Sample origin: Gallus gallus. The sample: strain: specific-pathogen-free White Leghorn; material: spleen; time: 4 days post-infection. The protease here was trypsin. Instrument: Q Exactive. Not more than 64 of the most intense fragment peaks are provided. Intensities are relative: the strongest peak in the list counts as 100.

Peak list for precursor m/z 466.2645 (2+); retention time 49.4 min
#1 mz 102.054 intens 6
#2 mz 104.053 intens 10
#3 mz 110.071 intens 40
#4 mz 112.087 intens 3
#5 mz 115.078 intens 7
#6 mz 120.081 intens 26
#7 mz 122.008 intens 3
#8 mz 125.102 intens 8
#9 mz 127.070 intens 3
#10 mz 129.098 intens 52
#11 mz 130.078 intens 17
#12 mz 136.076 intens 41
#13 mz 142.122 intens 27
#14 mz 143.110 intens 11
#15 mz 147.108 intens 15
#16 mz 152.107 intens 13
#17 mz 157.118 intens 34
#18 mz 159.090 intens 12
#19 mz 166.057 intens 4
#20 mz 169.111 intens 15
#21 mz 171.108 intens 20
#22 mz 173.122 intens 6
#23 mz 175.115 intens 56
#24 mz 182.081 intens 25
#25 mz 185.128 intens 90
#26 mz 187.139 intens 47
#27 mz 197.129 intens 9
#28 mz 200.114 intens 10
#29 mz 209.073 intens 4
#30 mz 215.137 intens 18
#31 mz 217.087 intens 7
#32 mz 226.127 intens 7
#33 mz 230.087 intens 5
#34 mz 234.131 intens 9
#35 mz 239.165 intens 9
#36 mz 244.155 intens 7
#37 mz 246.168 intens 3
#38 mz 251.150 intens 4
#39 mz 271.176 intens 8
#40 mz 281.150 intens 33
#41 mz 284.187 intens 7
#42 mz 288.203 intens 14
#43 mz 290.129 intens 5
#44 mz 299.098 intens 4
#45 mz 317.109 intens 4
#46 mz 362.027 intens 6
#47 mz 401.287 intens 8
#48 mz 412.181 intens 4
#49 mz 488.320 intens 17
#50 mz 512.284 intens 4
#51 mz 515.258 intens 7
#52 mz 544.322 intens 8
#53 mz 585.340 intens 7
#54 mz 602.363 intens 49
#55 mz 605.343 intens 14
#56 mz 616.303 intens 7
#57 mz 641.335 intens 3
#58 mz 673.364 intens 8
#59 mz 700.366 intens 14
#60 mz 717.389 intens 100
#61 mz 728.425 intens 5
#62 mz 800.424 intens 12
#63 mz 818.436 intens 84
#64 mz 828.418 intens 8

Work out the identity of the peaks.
{"y2 +IR": 288.203, "y3 +L": 401.287, "y4 +S": 488.320, "y5 +N": 602.363, "y6 +D": 717.389, "y7 +T": 818.436, "b2 +LT": 215.137, "y2-NH3": 271.176, "y5-NH3": 585.340, "y6-NH3": 700.366, "y7-H2O": 800.424, "b2-H2O": 197.129, "internal DNS-H2O": 299.098, "internal DNS": 317.109, "R-NH3 immonium": 112.087}

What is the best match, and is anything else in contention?
LTDNSLIR
Confidence in the match: firm

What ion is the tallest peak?
The annotation at m/z 717.389 is y6, which stands for the last 6 residues (DNSLIR), charge 1+.

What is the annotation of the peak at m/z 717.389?
For m/z 717.389, the assignment is y6: the last 6 residues (DNSLIR), charge 1+.

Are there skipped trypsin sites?
No.

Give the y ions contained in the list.
y2, y3, y4, y5, y6 and y7.